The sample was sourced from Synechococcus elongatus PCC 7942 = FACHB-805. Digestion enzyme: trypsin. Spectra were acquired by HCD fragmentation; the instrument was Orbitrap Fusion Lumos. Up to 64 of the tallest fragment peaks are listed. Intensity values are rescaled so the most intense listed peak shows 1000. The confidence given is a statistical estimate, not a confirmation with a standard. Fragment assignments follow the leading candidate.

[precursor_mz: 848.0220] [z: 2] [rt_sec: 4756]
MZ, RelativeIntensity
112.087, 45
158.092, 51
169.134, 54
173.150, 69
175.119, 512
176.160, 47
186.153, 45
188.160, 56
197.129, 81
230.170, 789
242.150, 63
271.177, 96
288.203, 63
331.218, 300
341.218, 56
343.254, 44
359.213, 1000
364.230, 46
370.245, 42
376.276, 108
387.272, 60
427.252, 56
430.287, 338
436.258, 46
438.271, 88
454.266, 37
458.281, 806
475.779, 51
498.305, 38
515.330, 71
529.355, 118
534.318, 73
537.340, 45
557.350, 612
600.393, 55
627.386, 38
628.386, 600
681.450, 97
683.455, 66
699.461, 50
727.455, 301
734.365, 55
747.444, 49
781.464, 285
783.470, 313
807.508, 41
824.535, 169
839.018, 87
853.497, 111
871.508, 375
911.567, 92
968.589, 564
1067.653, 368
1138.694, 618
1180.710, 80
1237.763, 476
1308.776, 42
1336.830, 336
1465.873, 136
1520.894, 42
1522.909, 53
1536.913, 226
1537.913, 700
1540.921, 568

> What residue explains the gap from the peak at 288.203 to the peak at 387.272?
The gap is 99.069, which matches valine (V), residue mass 99.068.

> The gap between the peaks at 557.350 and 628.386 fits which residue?
The two peaks differ by 71.036; this matches alanine (A), residue mass 71.037.

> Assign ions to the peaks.
y1 +R at 175.119 | y2 +I at 288.203 | y3 +V at 387.272 | y4 +Q at 515.330 | y7 +PVL at 824.535 | y8 +S at 911.567 | y11 +AVG at 1138.694 | y12 +V at 1237.763 | y13 +V at 1336.830 | b1 +(tmt)-E at 359.213 | b2 +V at 458.281 | b3 +V at 557.350 | b4 +A at 628.386 | b5 +V at 727.455 | b7 +GS at 871.508 | b10 +PVL at 1180.710 | b11 +Q at 1308.776 | y1-NH3 at 158.092 | y2-NH3 at 271.177 | y3-NH3 at 370.245 | y4-NH3 at 498.305 | y7-NH3 at 807.508 | b7-H2O at 853.497 | a1 at 331.218 | a2 at 430.287 | a3 at 529.355 | a4 at 600.393 | a5 at 699.461 | prec-H2O 2+ at 839.018 | PV-CO internal at 169.134 | PV internal at 197.129 | LQ internal at 242.150 | VLQ internal at 341.218 | PVLQ internal at 438.271 | PVLQV internal at 537.340 | Imm-R-NH3 at 112.087 | intact tag at 230.170

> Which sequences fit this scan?
- (tmt)-EVVAVGSPVLQVIR [high]

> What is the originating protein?
Dephospho-CoA kinase (coaE, Q31RL4), residues 48 to 61.

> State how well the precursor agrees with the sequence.
Calc. m/z 848.0219, error +0.1 ppm.

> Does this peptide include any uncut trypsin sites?
It has none.